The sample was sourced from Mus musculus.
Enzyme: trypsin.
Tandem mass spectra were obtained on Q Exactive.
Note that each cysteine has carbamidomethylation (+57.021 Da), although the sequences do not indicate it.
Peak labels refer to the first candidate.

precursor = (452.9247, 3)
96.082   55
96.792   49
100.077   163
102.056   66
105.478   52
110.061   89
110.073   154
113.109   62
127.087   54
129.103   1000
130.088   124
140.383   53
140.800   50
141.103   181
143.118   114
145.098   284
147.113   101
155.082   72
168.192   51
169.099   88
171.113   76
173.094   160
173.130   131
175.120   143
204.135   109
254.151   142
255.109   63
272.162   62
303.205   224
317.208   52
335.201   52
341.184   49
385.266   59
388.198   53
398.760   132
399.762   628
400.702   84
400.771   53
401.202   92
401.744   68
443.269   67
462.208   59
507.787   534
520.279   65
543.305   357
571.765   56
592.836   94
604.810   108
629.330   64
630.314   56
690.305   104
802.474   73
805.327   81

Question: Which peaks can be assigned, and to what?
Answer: 147.113 = y1 +K, 204.135 = y2 +G, 303.205 = y3 +V, 802.474 = y7, 401.744 = y7(2+), 507.787 = y9(2+) +PD, 543.305 = y10(2+) +A, 592.836 = y11(2+) +V, 173.094 = b2 +AT, 272.162 = b3 +V, 129.103 = y1-H2O, 130.088 = y1-NH3, 401.202 = y4-NH3, 155.082 = b2-H2O, 254.151 = b3-H2O, 145.098 = a2, 341.184 = PDK internal

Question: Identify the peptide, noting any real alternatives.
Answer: ATVAPDKKQDVGK [confident]

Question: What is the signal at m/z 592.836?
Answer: Ion: y11(2+). m/z: 592.836. Corresponds to the last 11 residues (VAPDKKQDVGK), charge 2+.

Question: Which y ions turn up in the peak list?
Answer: y1, y2, y3, y7, y9, y10 and y11.

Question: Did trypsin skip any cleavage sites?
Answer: 2, C-terminal to K7 and K8.

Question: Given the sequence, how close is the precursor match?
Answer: The calculated m/z is 452.9209, so the error is +8.4 ppm.